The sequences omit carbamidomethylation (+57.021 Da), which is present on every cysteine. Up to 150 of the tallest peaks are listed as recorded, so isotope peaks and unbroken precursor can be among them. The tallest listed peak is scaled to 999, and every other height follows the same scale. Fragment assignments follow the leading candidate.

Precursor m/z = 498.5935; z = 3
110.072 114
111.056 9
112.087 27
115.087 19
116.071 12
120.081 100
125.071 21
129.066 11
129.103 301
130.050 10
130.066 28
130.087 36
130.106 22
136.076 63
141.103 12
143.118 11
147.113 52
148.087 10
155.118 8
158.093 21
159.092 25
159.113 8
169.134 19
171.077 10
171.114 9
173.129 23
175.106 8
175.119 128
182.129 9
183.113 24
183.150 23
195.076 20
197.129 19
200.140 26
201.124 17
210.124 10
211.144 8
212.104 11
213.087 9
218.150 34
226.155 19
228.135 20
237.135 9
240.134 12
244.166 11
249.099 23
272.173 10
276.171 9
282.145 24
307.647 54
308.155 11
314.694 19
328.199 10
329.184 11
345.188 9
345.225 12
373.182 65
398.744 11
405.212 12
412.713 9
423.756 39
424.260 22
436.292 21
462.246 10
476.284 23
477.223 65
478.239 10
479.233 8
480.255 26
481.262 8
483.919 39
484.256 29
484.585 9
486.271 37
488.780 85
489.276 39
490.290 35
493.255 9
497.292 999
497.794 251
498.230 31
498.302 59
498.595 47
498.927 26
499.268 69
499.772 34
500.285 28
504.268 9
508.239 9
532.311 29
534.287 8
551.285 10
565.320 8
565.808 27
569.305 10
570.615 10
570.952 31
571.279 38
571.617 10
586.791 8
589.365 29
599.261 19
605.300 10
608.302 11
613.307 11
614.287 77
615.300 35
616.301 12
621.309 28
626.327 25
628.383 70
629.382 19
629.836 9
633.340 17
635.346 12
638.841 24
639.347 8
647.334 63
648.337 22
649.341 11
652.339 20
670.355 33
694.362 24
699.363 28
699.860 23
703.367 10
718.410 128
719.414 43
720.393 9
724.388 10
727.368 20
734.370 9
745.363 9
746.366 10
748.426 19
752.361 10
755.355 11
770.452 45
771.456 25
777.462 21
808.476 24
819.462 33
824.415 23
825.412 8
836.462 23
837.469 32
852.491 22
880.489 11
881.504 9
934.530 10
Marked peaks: none
ID: no peptide assigned
Observed mass: 1492.759 Da

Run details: Species in the dataset: Homo sapiens and Mus musculus. Sample conditions: strain: hiPSC-derived induced neurons; material: induced neurons; time: 3 weeks; extract: postsynaptic density fraction. Proteins were subjected to digestion with trypsin. Fragmentation: HCD; instrument: Q Exactive.